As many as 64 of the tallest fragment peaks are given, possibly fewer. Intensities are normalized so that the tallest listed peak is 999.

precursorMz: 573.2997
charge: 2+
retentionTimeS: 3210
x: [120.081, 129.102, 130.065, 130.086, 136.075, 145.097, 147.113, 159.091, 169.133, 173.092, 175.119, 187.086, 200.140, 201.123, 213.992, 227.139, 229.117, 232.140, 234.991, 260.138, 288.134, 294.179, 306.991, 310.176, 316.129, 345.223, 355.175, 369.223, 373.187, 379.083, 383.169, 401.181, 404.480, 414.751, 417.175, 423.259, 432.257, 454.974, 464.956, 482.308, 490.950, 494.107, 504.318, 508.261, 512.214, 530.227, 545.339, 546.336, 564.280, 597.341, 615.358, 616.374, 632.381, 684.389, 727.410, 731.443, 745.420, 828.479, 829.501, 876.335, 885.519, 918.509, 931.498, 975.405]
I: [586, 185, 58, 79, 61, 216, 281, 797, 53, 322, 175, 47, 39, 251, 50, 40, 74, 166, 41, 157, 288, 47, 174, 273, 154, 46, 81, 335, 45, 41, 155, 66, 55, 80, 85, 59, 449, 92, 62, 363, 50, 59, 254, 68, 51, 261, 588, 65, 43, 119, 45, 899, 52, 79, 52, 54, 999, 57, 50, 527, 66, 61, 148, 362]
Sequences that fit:
- [Acetyl]-ATWEAISLGR, probability 99%
Modified residues: acetylation on the N-terminus; Formula: C51H80N14O16; Theoretical neutral mass: 1144.5877 Da; Error: -2.5 ppm; From protein: Acyl-coenzyme A synthetase ACSM5, mitochondrial (ACSM5, Q6NUN0); Position in protein: 37-46; Neutral mass: 1144.585 Da; Order not shown by the fragments: A1-T2
Ion assignments: y1 (175.119), y2 (232.140), y3 (345.223), y4 (432.257), y5 (545.339), y6 (616.374), y7 (745.420), y8 (931.498), b3 (401.181), b4 (530.227), y7-H2O (727.410), y9-NH3++ (508.261), b3-H2O (383.169), b4-H2O (512.214), a3 (373.187), int. IS (201.123), int. TW-CO (260.138), int. TW (288.134), int. WE (316.129), int. TWE (417.175), Imm-W (159.091)

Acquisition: The analysed material came from Homo sapiens. Acquired with HCD fragmentation.